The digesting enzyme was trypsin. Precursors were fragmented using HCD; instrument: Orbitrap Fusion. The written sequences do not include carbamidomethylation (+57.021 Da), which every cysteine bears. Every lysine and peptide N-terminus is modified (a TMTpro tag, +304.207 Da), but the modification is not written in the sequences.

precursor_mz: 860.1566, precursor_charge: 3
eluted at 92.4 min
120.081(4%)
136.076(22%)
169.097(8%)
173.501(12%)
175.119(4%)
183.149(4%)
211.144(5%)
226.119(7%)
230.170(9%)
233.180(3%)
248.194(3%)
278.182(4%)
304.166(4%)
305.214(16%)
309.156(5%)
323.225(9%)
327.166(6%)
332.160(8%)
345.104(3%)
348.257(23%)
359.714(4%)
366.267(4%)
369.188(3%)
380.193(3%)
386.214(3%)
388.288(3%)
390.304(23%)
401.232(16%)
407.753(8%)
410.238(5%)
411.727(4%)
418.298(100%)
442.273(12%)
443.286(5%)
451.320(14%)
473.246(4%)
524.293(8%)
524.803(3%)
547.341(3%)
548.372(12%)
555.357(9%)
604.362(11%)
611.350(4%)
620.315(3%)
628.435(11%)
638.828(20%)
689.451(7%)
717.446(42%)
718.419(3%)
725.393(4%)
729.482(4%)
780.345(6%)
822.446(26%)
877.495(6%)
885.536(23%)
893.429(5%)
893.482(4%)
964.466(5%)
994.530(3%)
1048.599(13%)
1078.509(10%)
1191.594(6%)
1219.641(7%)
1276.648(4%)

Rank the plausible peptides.
LEGIPAYIVVPQTAPNCK
Confidence in the match: 0.99

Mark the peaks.
136.08 imm Y
169.10 internal PA
183.15 internal IP-CO
211.14 internal IP
226.12 internal PQ
305.21 intact tag
309.16 internal PQT-H2O
327.17 internal PQT
332.16 internal PAY
390.30 a1
411.73 y4++
418.30 b1
451.32 y1
547.34 b2
604.36 b3
611.35 y2
689.45 a4
717.45 b4
725.39 y3
822.45 y4
885.54 b6
893.48 y5
994.53 y6
1048.60 b7
1219.64 y8

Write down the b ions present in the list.
b1, b2, b3, b4, b6 and b7.

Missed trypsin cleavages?
No missed cleavages.

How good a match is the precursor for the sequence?
The theoretical m/z is 860.1568, which gives an error of -0.2 ppm.